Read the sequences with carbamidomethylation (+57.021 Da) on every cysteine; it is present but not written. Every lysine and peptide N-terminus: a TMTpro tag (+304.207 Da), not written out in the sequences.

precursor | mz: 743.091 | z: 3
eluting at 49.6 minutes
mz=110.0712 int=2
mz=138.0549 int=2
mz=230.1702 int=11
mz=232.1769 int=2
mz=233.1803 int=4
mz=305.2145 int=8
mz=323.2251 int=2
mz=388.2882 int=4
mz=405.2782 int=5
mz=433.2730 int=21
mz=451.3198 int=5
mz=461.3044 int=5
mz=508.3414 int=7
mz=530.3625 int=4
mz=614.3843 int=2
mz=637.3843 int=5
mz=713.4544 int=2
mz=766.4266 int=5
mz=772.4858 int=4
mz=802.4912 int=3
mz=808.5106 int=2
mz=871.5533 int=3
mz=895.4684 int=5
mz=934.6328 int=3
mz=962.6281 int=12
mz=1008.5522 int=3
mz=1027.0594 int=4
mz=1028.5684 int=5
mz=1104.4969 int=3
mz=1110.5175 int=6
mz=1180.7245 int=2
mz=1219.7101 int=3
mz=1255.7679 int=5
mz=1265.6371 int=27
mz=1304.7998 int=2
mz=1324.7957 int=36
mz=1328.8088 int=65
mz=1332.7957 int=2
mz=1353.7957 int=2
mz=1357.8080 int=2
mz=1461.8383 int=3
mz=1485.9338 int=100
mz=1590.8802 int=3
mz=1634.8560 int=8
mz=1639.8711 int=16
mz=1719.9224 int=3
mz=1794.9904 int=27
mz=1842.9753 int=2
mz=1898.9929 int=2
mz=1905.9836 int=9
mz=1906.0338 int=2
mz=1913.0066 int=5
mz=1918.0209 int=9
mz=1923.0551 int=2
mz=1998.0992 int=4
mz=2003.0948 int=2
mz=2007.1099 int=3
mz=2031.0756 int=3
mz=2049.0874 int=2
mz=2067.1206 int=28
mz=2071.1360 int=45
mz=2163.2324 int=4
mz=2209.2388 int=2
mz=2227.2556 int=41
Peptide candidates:
  QPKPCLEEEGK 99%
Chemical formula: C79[13C]21H166N18[15N]6O29S
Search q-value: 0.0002
Source protein: Dendrin (Ddn, P50617)
Residues the ladder does not order: P2-K3, P4-C5
Assigned peaks:
mz=110.0712 int=2 none
mz=138.0549 int=2 none
mz=230.1702 int=11 none
mz=232.1769 int=2 none
mz=233.1803 int=4 none
mz=305.2145 int=8 tag ion
mz=323.2251 int=2 none
mz=388.2882 int=4 none
mz=405.2782 int=5 a1
mz=433.2730 int=21 b1
mz=451.3198 int=5 y1
mz=461.3044 int=5 none
mz=508.3414 int=7 y2
mz=530.3625 int=4 none
mz=614.3843 int=2 none
mz=637.3843 int=5 y3
mz=713.4544 int=2 none
mz=766.4266 int=5 y4
mz=772.4858 int=4 none
mz=802.4912 int=3 none
mz=808.5106 int=2 none
mz=871.5533 int=3 none
mz=895.4684 int=5 y5
mz=934.6328 int=3 a3
mz=962.6281 int=12 b3
mz=1008.5522 int=3 y6
mz=1027.0594 int=4 none
mz=1028.5684 int=5 none
mz=1104.4969 int=3 none
mz=1110.5175 int=6 none
mz=1180.7245 int=2 none
mz=1219.7101 int=3 b5
mz=1255.7679 int=5 none
mz=1265.6371 int=27 y8
mz=1304.7998 int=2 a6
mz=1324.7957 int=36 none
mz=1328.8088 int=65 none
mz=1332.7957 int=2 b6
mz=1353.7957 int=2 none
mz=1357.8080 int=2 none
mz=1461.8383 int=3 b7
mz=1485.9338 int=100 none
mz=1590.8802 int=3 b8
mz=1634.8560 int=8 none
mz=1639.8711 int=16 none
mz=1719.9224 int=3 b9
mz=1794.9904 int=27 y10
mz=1842.9753 int=2 none
mz=1898.9929 int=2 none
mz=1905.9836 int=9 none
mz=1906.0338 int=2 none
mz=1913.0066 int=5 none
mz=1918.0209 int=9 none
mz=1923.0551 int=2 none
mz=1998.0992 int=4 none
mz=2003.0948 int=2 none
mz=2007.1099 int=3 none
mz=2031.0756 int=3 none
mz=2049.0874 int=2 none
mz=2067.1206 int=28 none
mz=2071.1360 int=45 none
mz=2163.2324 int=4 none
mz=2209.2388 int=2 none
mz=2227.2556 int=41 parent

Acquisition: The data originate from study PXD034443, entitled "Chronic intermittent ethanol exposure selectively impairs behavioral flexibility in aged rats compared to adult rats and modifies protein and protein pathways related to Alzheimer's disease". The sample comes from Rattus norvegicus. The sample: material: hippocampus; time: young adult (8 weeks old at start); tmt mix: ethanol gavage and water gavage rats; fraction: 2. Protease for the digest: trypsin. The peptides were measured on Q Exactive HF.